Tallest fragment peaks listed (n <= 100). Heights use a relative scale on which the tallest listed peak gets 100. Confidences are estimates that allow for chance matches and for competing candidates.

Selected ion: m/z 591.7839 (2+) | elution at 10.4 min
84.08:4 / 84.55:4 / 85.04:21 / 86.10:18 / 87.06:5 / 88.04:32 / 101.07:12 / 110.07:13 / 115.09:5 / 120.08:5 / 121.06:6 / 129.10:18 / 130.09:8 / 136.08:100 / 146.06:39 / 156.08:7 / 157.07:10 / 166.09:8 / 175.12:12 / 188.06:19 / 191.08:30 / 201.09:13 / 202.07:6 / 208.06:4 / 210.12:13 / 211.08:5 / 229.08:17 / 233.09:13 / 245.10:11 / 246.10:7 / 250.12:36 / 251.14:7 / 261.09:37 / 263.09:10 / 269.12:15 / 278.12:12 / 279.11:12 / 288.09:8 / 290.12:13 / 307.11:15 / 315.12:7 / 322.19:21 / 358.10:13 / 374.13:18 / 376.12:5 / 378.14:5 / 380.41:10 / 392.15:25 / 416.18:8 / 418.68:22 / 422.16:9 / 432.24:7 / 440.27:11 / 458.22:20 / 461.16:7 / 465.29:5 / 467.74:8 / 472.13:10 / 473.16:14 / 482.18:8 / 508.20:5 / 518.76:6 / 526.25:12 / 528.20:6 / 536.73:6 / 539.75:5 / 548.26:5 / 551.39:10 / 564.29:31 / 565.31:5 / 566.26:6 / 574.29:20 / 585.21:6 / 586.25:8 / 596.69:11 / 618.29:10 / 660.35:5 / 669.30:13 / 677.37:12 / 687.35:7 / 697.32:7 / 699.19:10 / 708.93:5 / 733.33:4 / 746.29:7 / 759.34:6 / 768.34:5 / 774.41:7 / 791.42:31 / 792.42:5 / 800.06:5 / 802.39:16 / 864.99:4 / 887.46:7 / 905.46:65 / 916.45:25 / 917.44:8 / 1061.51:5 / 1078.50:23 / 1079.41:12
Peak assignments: {"175.12": "y1", "322.19": "y2", "564.29": "y4", "677.37": "y5", "791.42": "y6", "905.46": "y7", "278.12": "b2", "392.15": "b3", "733.33": "b6", "432.24": "y3-H2O", "660.35": "y5-NH3", "774.41": "y6-NH3", "526.25": "y8-NH3^2", "261.09": "b2-NH3", "374.13": "b3-H2O", "87.06": "a1", "250.12": "a2", "86.10": "immonium L/I", "101.07": "immonium Q", "120.08": "immonium F", "136.08": "immonium Y", "792.42": "y6+i"}
Top hit: NYNNLNQFR
Confidence: 99%
Formula: C51H75N17O16
Precursor mass error: -3.8 ppm
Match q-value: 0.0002
Precursor neutral mass: 1181.553 Da
Termini: one end was not made by the enzyme
Residues whose order the peaks leave open: N1-Y2

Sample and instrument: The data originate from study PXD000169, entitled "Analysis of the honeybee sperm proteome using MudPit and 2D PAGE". Taxon: Apis mellifera. Sample details: material: sperm; time: adult male, 2-3 weeks after emergence; method: MudPIT, strong cation exchange then C18, Agilent QTOF. Digestion was done with trypsin.